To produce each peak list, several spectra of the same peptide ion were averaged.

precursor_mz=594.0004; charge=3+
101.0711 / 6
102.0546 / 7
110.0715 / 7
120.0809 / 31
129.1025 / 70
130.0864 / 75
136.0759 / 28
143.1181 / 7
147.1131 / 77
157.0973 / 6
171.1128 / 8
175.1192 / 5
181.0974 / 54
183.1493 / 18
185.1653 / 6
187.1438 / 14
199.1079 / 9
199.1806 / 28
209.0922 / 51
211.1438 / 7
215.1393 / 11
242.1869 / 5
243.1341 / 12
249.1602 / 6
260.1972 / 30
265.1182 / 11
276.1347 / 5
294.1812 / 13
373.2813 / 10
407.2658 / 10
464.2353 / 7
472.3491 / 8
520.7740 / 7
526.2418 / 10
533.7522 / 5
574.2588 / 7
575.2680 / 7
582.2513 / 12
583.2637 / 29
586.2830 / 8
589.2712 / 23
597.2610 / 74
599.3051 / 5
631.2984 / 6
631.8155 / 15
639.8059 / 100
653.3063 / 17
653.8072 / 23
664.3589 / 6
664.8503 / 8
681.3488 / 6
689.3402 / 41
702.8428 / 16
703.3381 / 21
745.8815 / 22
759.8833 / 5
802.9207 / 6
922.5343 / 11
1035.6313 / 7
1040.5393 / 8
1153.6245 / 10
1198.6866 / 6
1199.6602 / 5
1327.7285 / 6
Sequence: EPIIEYLNSNIVLLK + a sodium ion in place of a proton (+21.982 Da) (site open) (0.90)
Source protein: Aconitate hydratase B (acnB, P36683)
Position in protein: 614-628
Marked peaks: 147.1131 [y1+] | 260.1972 [y2+] | 373.2813 [y3+] | 187.1438 [y3++] | 472.3491 [y4+] | 1327.7285 [y11+] | 664.3589 [y11++] | 129.1025 [y1-H2O+] | 130.0864 [y1-NH3+] | 242.1869 [y2-H2O+] | 209.0922 [b2-H2O+] | 586.2830 [b5-H2O+] | 102.0546 [a1+] | 199.1079 [a2+] | 136.0759 [Y immonium] | 664.8503 [y11++ isotope]

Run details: The sample under study is from Escherichia coli. Acquired with HCD fragmentation.